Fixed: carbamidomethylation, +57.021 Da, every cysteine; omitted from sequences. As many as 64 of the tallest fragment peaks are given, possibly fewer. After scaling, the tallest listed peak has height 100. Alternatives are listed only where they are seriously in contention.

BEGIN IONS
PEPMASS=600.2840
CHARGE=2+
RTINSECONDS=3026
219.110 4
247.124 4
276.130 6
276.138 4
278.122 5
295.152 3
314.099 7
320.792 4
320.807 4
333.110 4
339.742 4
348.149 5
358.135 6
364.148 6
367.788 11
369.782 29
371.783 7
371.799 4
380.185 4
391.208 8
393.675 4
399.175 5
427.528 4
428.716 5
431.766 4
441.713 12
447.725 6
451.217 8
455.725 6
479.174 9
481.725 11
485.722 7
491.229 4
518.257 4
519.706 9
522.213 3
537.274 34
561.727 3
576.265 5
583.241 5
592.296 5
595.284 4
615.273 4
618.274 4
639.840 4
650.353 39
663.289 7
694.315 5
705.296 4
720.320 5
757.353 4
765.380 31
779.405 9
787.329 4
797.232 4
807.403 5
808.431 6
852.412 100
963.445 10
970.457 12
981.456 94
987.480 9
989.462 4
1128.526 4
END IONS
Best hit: AFESDLFQSR
Match confidence: firm, 99%
Formula: C53H78N14O18; Precursor error: -7.0 ppm; Share of listed intensity explained: 54%; Cleavages seen: 6 of 9; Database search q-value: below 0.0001; Source protein: TRAF-type zinc finger domain-containing protein 1 (TRAFD1, Q58D05); Position in protein: 187-196; Measured neutral mass: 1198.553 Da; Order taken from the database: F7-R10
Assigned peaks: 537.274 [y4], 650.353 [y5], 765.380 [y6], 852.412 [y7], 981.456 [y8], 491.229 [y8++], 1128.526 [y9], 219.110 [b2], 348.149 [b3], 663.289 [b6], 963.445 [y8-H2O], 276.130 [int FQ], 364.148 [int FES], 479.174 [int FESD]

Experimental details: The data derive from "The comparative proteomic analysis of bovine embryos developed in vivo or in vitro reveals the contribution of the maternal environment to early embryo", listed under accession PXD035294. The sample derives from Bos taurus. Sample conditions: material: pool of 4 embryos; time: 4-6 cell stage. Enzymatic digestion was performed using trypsin. Mass spectrometer: timsTOF.